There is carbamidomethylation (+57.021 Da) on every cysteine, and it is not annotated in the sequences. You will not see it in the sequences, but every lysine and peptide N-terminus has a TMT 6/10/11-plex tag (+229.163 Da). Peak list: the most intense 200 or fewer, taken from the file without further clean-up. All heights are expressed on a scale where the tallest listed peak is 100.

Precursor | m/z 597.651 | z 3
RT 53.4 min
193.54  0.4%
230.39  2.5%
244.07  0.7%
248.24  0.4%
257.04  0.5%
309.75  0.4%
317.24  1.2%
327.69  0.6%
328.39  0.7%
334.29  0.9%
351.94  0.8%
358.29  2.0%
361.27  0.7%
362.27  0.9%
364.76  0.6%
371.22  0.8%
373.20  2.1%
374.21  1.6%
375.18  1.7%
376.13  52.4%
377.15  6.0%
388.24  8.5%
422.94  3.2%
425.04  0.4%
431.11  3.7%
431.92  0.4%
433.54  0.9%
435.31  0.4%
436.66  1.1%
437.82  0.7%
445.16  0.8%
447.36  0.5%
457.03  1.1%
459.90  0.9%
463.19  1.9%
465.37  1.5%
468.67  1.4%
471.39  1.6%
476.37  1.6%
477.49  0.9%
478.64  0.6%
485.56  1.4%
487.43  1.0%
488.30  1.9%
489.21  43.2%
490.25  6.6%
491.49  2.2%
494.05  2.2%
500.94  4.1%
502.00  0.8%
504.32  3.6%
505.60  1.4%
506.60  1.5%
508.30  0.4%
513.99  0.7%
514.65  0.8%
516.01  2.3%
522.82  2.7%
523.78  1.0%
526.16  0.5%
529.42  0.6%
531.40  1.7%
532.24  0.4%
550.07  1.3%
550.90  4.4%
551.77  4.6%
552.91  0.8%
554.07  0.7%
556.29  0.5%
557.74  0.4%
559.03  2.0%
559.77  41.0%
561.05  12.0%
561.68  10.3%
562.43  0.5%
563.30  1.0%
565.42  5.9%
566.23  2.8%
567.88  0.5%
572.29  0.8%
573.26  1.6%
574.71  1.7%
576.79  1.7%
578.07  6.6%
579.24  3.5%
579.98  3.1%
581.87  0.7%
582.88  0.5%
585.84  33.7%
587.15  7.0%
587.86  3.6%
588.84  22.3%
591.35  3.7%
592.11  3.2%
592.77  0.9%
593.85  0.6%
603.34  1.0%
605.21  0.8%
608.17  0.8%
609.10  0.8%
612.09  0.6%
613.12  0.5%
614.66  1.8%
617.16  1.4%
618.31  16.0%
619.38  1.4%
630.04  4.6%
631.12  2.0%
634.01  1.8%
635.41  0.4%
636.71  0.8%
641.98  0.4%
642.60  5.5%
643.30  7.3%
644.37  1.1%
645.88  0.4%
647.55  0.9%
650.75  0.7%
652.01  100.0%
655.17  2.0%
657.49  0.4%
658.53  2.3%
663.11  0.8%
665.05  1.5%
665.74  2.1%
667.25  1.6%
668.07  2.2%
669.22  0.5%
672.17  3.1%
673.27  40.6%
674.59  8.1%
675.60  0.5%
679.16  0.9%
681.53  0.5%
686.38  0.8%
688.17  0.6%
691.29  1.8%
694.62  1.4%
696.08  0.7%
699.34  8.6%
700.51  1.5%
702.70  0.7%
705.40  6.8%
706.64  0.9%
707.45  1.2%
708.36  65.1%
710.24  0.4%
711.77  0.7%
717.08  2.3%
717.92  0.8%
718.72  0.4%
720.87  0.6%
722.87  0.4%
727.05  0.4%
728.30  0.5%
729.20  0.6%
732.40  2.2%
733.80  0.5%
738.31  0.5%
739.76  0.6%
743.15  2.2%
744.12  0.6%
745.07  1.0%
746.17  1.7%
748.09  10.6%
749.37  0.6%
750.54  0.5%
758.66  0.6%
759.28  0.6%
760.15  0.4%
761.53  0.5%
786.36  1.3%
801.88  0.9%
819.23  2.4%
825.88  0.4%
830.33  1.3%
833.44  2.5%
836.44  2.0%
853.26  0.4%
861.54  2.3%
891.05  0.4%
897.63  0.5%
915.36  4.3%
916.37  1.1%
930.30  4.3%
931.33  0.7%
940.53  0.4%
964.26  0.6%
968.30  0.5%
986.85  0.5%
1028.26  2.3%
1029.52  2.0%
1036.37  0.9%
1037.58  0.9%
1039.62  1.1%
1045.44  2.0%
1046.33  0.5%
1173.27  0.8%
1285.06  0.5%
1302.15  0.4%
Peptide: SAPTSPCDQEIK
Certainty: low, 50%
Runners-up: SAPTSPCDQELK - low, 50%
Peak identities under the best match:
376.13 y1
377.15 y1 isotope
388.24 b2
489.21 y2
490.25 y2 isotope
559.77 y7(2+)
587.15 b9(2+)
618.31 y3
619.38 y3 isotope
652.01 b10(2+)
673.27 b5
699.34 b11-18(2+)
708.36 b11(2+)
861.54 y5
930.30 b7
931.33 b7 isotope

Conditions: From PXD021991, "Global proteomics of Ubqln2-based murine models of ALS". Species in the dataset: Homo sapiens and Mus musculus. Recorded for this sample: material: hippocampus; tmt channels: Ubqln2 knockout and wild type littermates mixed; method: TMT10-plex SPS-MS3, Orbitrap Fusion; fraction: 10. The proteins were cleaved with trypsin. Method used for fragmentation: CID. Fragment tolerance: 0.5 m/z.